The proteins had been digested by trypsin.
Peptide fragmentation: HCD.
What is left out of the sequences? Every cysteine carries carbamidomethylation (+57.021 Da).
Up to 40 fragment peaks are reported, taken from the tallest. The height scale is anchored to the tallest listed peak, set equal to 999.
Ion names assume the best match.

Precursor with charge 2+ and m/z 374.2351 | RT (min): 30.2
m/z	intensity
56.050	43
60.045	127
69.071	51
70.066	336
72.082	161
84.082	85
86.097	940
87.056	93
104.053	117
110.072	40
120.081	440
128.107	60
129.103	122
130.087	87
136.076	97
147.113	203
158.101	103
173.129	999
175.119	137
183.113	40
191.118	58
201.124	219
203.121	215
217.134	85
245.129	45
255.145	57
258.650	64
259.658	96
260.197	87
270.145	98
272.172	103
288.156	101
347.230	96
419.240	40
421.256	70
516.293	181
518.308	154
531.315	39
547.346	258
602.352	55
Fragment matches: 147.113 -> y_1 +K | 260.197 -> y_2 +I | 347.230 -> y_3 +S | 547.346 -> y_5 +SL | 201.124 -> b_2 +SI | 288.156 -> b_3 +S | 129.103 -> y_1-H2O | 130.087 -> y_1-NH3 | 183.113 -> b_2-H2O | 270.145 -> b_3-H2O | 60.045 -> a_1 | 173.129 -> a_2 | 84.082 -> Imm-K-NH3 | 86.097 -> Imm-L/I
Ranked matches:
- SISLSIK, high, 90%
Chemical formula: C33H62N8O11; Theoretical neutral mass: 746.4538 Da; Explained intensity: 54%; Bonds covered: 5 of 6; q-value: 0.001; Observed mass: 746.456 Da; Residues the ladder does not order: S1-I2